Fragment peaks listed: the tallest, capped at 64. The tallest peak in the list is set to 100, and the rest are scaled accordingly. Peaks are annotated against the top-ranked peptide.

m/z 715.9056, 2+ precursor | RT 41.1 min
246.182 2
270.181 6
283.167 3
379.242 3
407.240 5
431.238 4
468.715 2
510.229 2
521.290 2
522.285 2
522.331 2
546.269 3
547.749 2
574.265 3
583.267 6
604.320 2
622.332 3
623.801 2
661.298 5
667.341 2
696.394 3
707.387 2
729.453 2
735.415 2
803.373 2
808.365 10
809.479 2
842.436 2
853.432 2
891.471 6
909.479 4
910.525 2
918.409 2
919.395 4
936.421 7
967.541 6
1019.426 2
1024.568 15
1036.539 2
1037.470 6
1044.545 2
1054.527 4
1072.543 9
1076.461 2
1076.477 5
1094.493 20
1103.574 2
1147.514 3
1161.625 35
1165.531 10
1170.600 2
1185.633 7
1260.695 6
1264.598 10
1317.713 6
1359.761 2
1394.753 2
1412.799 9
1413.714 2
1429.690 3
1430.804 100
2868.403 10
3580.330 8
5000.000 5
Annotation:
246.18  y2+ +VK
522.33  y4+ +YI
696.39  y6+ +SS
809.48  y7+ +L
910.53  y8+ +T
967.54  y9+ +G
1024.57  y10+ +G
1161.63  y11+ +H
1260.70  y12+ +V
1317.71  y13+ +G
270.18  b3+ +IGV
407.24  b4+ +H
521.29  b6+ +GG
622.33  b7+ +T
735.42  b8+ +L
909.48  b10+ +SS
1072.54  b11+ +Y
1185.63  b12+ +I
604.32  b7-H2O+
891.47  b10-H2O+
1054.53  b11-H2O+
379.24  a4+
1044.55  a11+
707.39  precursor-NH3++
1430.80  precursor+
Match: IGVHGGTLSSYIVK
Conf.: 0.99
Modifications: none
Chemical formula: C65H107N17O19
Error: +2.6 ppm
Neutral mass: 1429.797 Da

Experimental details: Taxonomy: Adineta vaga. The sample: material: whole animal soluble protein extract. The protease here was trypsin. The experiment used timsTOF Pro as its mass spectrometer.